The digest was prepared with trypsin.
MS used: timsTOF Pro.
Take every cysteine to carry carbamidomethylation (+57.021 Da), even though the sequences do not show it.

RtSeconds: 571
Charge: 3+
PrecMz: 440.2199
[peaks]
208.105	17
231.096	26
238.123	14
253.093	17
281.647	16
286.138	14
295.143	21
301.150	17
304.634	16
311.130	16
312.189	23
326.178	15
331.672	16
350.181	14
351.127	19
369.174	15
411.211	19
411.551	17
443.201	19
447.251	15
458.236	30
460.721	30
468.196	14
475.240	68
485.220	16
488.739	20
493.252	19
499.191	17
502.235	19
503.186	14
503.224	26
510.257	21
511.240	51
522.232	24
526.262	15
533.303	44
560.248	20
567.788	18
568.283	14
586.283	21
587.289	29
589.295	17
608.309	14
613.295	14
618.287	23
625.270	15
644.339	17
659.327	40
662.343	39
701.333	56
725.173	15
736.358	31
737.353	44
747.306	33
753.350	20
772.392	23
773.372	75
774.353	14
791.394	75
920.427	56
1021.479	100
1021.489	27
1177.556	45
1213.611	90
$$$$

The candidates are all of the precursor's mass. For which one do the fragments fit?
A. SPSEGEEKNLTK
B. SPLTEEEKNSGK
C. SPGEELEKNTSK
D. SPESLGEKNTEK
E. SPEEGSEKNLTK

B, peptide SPLTEEEKNSGK. Compare the matched b and y ions: 1 for A, 9 for B, 2 for C, 1 for D and 1 for E.

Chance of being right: 99%
Assignments: 312.189 = internal PLT; 331.672 = y6^2; 411.211 = y11^3; 460.721 = y8^2; 502.235 = y9-H2O^2; 510.257 = b5-H2O; 511.240 = y9^2; 533.303 = y5; 567.788 = y10^2; 644.339 = y6-H2O; 662.343 = y6; 773.372 = y7-H2O; 774.353 = y7-NH3; 791.394 = y7; 920.427 = y8; 1021.479 = y9; 1213.611 = y11-H2O